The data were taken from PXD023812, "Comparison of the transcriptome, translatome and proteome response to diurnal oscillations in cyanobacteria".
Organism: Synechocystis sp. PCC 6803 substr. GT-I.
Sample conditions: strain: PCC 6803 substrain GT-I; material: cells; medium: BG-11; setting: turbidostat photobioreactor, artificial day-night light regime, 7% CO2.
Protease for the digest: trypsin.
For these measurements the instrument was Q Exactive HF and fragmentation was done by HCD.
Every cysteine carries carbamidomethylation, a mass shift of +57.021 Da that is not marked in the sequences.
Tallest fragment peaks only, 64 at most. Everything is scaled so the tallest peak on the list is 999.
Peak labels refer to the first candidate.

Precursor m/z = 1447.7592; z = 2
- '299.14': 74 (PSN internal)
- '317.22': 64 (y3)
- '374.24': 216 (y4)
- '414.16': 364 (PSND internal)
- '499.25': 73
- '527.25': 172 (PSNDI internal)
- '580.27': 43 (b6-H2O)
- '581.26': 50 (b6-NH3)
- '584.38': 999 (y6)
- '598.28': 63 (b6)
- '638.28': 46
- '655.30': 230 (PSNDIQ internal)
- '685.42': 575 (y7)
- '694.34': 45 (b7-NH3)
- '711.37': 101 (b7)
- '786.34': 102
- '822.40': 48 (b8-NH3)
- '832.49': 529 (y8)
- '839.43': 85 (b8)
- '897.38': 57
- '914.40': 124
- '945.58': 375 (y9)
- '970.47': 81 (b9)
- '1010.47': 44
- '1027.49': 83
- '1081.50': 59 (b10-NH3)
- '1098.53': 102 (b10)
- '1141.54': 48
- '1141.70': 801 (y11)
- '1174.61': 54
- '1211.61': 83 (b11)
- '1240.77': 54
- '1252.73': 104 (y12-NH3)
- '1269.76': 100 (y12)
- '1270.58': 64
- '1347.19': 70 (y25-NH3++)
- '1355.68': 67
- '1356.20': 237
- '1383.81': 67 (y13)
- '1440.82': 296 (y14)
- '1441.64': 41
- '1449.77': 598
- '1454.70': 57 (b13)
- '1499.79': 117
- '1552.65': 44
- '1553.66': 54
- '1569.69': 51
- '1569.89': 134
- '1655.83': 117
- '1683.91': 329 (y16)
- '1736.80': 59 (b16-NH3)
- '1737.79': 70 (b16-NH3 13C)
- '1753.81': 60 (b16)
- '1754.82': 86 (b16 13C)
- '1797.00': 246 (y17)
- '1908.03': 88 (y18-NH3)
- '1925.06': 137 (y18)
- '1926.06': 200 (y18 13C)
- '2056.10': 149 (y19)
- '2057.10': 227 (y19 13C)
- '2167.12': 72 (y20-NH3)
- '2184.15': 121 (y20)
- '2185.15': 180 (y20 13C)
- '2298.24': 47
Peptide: ALPSNDIQMQLNEGNQPVIFTPLGGLK 0.99
Theoretical neutral mass: 2893.5008 Da
Share of listed intensity explained: 78%
Taxon: Synechocystis sp.
Measured neutral mass: 2893.504 Da
Stretches of unproven order: A1-D6, N12-E13, P17-V18, P22-L23, G25-K27